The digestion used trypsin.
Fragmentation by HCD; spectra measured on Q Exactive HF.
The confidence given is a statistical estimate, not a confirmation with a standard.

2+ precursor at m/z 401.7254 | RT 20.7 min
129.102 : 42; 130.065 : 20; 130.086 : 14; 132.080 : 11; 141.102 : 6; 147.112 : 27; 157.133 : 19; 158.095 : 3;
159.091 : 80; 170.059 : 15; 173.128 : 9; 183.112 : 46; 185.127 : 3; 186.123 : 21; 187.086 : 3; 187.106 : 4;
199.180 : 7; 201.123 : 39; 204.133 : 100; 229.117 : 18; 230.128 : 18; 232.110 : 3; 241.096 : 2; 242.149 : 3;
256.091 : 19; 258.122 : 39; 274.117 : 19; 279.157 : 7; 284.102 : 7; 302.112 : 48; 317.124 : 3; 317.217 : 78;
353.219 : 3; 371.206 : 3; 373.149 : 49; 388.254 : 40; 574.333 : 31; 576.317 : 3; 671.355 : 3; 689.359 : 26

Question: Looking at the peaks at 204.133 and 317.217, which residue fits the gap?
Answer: Gap: 113.084 | Match: leucine or isoleucine (L/I) | Residue mass: 113.084

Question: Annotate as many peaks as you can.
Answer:
147.11,y1 +K
204.13,y2 +G
317.22,y3 +L
388.25,y4 +A
574.33,y5 +W
689.36,y6 +D
229.12,b2 +LD
129.10,y1-H2O
130.09,y1-NH3
186.12,y2-H2O
187.11,y2-NH3
279.16,y5-NH3(2+)
201.12,a2
157.13,int AL-CO
185.13,int AL
230.13,int WA-CO
242.15,int ALG
258.12,int WA
274.12,int DW-CO
302.11,int DW
371.21,int WAL
373.15,int DWA
159.09,Imm-W

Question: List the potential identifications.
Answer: LDWALGK
Posterior probability: 99%
Also possible: none